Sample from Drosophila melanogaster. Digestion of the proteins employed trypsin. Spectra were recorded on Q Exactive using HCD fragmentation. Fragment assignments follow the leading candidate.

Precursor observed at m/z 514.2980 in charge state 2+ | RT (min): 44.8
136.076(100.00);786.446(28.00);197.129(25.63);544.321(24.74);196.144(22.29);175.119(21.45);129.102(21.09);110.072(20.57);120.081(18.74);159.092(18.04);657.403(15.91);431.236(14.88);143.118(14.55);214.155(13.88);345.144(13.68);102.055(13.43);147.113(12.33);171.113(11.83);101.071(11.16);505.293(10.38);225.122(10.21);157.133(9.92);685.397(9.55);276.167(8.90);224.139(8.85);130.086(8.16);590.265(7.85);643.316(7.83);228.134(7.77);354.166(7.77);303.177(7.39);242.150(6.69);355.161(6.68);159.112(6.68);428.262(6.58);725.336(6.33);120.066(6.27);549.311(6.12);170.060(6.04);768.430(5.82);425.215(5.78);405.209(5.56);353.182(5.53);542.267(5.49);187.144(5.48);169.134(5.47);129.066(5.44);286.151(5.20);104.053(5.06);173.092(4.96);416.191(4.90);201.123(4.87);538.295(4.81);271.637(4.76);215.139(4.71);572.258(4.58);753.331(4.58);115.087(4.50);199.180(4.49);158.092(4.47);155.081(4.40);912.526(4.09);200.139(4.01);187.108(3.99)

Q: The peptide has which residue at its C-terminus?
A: R (arginine).

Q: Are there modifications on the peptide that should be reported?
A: No, nothing to report.

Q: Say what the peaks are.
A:
y1 +R	175.119
y2 +Q	303.177
y3 +Q	431.236
y4 +L	544.321
y5 +L	657.403
y6 +E	786.446
b2 +QL	242.150
y1-NH3	158.092
y2-NH3	286.151
y6-H2O	768.430
b2-H2O	224.139
b2-NH3	225.122
b3-H2O	353.182
b3-NH3	354.166
a1	101.071
a2	214.155
precursor-H2O²⁺	505.293
imm. E	102.055

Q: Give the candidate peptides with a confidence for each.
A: QLELLQQR - very high, 99%

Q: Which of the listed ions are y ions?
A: y1, y2, y3, y4, y5 and y6.

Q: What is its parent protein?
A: ATP-dependent RNA helicase DHX15 homolog (Dhx15, Q7K3M5), residues 712 to 719.